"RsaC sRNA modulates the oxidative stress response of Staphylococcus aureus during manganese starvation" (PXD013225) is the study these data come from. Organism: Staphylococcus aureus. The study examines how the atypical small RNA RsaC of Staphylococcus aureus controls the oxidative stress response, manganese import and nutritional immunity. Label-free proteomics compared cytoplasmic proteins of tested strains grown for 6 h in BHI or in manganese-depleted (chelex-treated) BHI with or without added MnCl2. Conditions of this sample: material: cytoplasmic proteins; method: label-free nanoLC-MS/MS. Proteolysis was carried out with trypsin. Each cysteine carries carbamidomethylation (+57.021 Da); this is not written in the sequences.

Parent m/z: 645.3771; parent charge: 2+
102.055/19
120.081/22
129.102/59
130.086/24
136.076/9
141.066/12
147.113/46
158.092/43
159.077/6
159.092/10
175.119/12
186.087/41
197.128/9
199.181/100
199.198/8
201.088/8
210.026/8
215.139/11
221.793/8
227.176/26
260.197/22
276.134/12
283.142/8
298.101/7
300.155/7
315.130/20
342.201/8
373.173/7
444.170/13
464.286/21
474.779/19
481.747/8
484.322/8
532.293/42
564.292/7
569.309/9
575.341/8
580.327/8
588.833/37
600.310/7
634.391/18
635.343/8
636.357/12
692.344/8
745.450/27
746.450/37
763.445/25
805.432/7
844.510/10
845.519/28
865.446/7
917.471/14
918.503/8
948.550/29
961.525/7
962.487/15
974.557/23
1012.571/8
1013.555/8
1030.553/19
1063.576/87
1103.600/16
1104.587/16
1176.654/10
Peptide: IIDGKEAVGFLK (confidence 99%)
Modified residues: none | Molecular formula: C60H100N14O17 | Monoisotopic mass: 1288.7391 Da | Precursor error: +0.4 ppm | Intensity explained: 52% | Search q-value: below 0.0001 | Precursor neutral mass: 1288.740 Da
Annotated peaks:
  102.06 E immonium
  120.08 F immonium
  129.10 y1-H2O
  130.09 y1-NH3
  147.11 y1
  199.18 a2
  201.09 int EA
  227.18 b2
  260.20 y2
  300.16 int EAV
  342.20 b3
  464.29 y4
  474.78 y9^2+
  532.29 y10^2+
  580.33 y11-NH3^2+
  588.83 y11^2+
  634.39 y6
  948.55 y9
  1030.55 b10
  1063.58 y10
  1176.65 y11
Further peaks fit a co-eluting peptide: NAEEVGLSDIIK (2+, m/z 644.34): b2 186.09, b3 315.13, b4 444.17, y5 575.34, y7 745.45, y8 844.51